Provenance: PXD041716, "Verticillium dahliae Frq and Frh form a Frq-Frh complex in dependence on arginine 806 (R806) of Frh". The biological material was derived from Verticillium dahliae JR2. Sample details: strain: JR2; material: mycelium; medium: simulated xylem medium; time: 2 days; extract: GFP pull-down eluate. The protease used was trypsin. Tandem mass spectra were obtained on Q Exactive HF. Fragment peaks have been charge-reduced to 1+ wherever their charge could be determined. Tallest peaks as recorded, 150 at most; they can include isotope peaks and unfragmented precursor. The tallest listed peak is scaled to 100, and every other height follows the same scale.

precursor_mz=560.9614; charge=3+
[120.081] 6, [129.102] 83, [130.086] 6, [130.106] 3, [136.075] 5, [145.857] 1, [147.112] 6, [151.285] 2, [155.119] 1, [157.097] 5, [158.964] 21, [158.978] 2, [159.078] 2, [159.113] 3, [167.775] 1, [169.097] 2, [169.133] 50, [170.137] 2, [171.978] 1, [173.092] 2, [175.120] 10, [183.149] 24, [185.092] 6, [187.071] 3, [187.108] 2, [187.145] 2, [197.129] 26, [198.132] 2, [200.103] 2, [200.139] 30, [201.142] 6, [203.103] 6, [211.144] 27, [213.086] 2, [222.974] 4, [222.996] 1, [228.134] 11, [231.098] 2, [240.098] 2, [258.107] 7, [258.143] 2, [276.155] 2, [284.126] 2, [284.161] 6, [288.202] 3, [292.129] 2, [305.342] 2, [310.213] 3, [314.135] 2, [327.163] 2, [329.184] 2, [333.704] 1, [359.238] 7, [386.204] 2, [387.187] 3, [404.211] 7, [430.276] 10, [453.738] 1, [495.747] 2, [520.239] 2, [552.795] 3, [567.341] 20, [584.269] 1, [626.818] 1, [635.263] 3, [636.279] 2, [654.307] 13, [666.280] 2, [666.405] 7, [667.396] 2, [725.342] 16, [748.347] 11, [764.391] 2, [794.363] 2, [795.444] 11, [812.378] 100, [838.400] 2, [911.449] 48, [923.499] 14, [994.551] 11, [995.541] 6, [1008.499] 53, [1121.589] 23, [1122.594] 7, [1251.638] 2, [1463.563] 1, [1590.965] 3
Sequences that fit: {"[+57.0215]-VATTEQAQEVHAAIR": "90%"}
Mods: carbamidomethylation on the N-terminus; Molecular formula: C70H117N23O25; Theoretical neutral mass: 1679.8591 Da; Backbone bonds with an ion: 13 of 14; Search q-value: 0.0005
Fragment matches: a1+ at 129.10, a1+ M+1 at 130.11, b1+ at 157.10, y1+ at 175.12, a2+ at 200.14, a2+ M+1 at 201.14, b2+ at 228.13, y2+ at 288.20, b3+ at 329.18, y6++ at 333.70, y3+ at 359.24, y4+ at 430.28, y8-NH3++ at 453.74, y10-H2O++ at 552.80, y5+ at 567.34, y6+ at 666.41, y7+ at 795.44, y8+ at 923.50, y9+ at 994.55, y11+ at 1251.64